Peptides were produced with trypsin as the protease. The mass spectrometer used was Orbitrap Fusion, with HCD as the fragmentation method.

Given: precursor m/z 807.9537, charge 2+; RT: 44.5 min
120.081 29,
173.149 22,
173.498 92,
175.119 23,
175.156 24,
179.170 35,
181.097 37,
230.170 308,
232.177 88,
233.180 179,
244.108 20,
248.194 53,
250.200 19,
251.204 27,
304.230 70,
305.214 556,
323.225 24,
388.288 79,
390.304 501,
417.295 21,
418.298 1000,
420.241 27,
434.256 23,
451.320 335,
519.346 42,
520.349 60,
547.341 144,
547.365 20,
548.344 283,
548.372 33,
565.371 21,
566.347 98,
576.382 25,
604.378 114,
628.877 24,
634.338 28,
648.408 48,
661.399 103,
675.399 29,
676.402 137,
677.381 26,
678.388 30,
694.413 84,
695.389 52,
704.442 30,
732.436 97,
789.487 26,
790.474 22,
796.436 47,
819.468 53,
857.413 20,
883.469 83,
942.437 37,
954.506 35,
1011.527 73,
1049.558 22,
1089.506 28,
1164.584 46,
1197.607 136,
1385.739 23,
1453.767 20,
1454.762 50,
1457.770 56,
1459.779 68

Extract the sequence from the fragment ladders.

The 2+ precursor ion, m/z 807.9537, has neutral mass 1613.893 Da.

The y ladder begins at 19.018 (water plus a proton) and is read from the C-terminus:
y1 451.320: +432.302 = K(+304.21)
y2 566.347: +115.027 = D
y3 695.389: +129.042 = E
y4 796.436: +101.047 = T
y5 883.469: +87.033 = S
y6 954.506: +71.037 = A
y7 1011.527: +57.021 = G
y8 1197.607: +186.080 = W
Delta (MH+ - last y): 417.29 = L/I with the terminal +304.21

b series from the N-terminal end, starting value H+ (1.007):
b1 418.298: +417.291 = L/I with the terminal +304.21
b2 604.378: +186.080 = W
b3 661.399: +57.021 = G
b4 732.436: +71.037 = A
b5 819.468: +87.032 = S
b7 1049.558: +230.090 = a gap that fits E + T, or M + V (order open)
b8 1164.584: +115.026 = D
The whole peptide (MH+ - H2O) lies 432.31 above the last b ion, matching K(+304.21)

The peptide in the match is (tmtpro)-IWGASTEDK(tmtpro), at 1613.891 Da by calculation. Telling L from I takes more than these masses.

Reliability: 99%
Peak labels:
451.320,y(1)
566.347,y(2)
695.389,y(3)
796.436,y(4)
883.469,y(5)
954.506,y(6)
1011.527,y(7)
1197.607,y(8)
418.298,b(1)
604.378,b(2)
661.399,b(3)
732.436,b(4)
819.468,b(5)
1049.558,b(7)
1164.584,b(8)
677.381,y(3)-H2O
390.304,a(1)
576.382,a(2)
704.442,a(4)
244.108,WG internal
305.214,tag ion